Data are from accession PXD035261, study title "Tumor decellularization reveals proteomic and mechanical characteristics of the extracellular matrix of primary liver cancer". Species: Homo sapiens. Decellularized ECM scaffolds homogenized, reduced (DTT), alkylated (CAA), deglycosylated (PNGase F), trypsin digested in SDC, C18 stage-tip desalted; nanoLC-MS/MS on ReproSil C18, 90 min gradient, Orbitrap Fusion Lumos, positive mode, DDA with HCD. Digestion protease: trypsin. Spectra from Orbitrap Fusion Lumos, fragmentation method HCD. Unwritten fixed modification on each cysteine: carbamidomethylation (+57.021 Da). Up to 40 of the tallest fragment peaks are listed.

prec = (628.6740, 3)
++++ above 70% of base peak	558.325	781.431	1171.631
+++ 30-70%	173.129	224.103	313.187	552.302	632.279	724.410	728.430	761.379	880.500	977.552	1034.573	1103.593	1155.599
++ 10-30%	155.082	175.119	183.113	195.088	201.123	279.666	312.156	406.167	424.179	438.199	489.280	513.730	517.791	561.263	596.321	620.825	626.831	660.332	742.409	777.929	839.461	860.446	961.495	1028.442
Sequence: VTEAPSKPITVTVEEQR (99%)
PTMs: none
Calculated mass: 1883.0000 Da
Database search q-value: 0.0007
From protein: Basement membrane-specific heparan sulfate proteoglycan core protein (HSPG2, P98160)
Taxon: Homo sapiens
Neutral mass: 1883.000 Da
Identified fragments: 173.129 a2, 175.119 y1, 183.113 b2-H2O, 201.123 b2, 312.156 b3-H2O, 313.187 int. PSK, 561.263 y4, 660.332 y5, 742.409 y13++, 761.379 y6, 777.929 y14++, 860.446 y7, 961.495 y8, 1171.631 y10